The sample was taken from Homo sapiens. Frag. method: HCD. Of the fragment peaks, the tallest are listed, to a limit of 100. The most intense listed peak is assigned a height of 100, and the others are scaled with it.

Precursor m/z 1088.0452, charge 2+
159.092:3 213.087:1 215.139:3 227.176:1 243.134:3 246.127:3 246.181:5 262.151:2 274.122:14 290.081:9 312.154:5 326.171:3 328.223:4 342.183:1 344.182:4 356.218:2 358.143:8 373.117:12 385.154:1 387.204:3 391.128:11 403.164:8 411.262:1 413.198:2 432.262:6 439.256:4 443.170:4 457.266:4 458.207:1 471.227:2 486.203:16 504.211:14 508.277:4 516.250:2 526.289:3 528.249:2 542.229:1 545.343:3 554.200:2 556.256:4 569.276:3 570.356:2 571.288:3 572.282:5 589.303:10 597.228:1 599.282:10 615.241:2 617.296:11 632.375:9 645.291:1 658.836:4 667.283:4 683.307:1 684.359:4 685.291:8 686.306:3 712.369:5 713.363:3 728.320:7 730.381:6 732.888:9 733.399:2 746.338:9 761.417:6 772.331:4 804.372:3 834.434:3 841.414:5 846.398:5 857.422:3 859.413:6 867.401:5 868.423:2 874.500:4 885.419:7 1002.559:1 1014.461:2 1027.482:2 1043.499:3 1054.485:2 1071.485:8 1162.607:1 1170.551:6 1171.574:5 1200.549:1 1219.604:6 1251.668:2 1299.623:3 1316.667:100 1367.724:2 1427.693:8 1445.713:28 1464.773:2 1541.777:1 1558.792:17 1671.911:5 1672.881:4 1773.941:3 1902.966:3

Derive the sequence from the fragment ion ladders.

Precursor m/z = 1088.0452, charge = 2+, neutral mass = 2174.076 Da.

From a start of water plus a proton (19.018), the y ions read from the C-terminal end:
y2 246.181: +227.163 = a gap (could be K + V, in either order)
y3 432.262: +186.081 = W
y4 545.343: +113.081 = L/I
y5 632.375: +87.032 = S
y6 761.417: +129.042 = E
y7 874.500: +113.083 = L/I
y8 1002.559: +128.059 = Q
y10 1219.604: +217.045 = a gap (could be C(+57.02) + G, in either order)
y11 1316.667: +97.063 = P
y12 1445.713: +129.046 = E
y13 1558.792: +113.079 = L/I
Last y ion to whole peptide (MH+): 616.29 = a stretch of undetermined residues

b ladder from the N-terminus, baseline proton = 1.007:
b2 274.122: +273.115 = a gap (could be C(+57.02) + L/I, or S + W, in either order)
b3 403.164: +129.042 = E
b4 504.211: +101.047 = T
b5 617.296: +113.085 = L/I
b6 730.381: +113.085 = L/I
b7 859.413: +129.032 = E

Combined: [gap 273.115]ETLLEP[gap 217.045]QLESLW[gap 227.163]. These steps give only the mass of each gap. I and L are not distinguished.

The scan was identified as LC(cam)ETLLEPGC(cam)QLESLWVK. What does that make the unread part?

LC(cam) weighs 273.115, for the gap of 273.115.
GC(cam) weighs 217.052, for the gap of 217.045.
VK weighs 227.163, for the gap of 227.163.
Peptide mass: 2174.075 Da (calculated).

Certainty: confident
Peak labels:
- y11, 1316.667
- y12, 1445.713
- y13, 1558.792
- b4-H2O, 486.203
- b4, 504.211
- b2, 274.122
- int(C(cam)ET-H2O), 373.117
- int(C(cam)ET), 391.128
- b5, 617.296
- b5-H2O, 599.282
- a5, 589.303
- int(C(cam)E), 290.081
- y5, 632.375
- y12-H2O, 1427.693
- b3, 403.164
- b7, 859.413
- y10, 1219.604
- y6, 761.417
- y3, 432.262
- b6, 730.381
- b6-H2O, 712.369
- b7-H2O, 841.414
- y2, 246.181
- int(ETLL), 457.266
- int(PGC(cam)QL), 556.256
- y11²⁺, 658.836
- int(TLL), 328.223
- int(PGC(cam)Q), 443.170
- y7, 874.500
- int(ETL), 344.182
- int(LE), 243.134
- int(SLW), 387.204
- a2, 246.127
- int(TL), 215.139
- int(ETL-H2O), 326.171
- y4, 545.343
- Imm-W, 159.092
- int(LLE), 356.218
- b3-H2O, 385.154
- y8, 1002.559
- y13-NH3, 1541.777
- int(LL), 227.176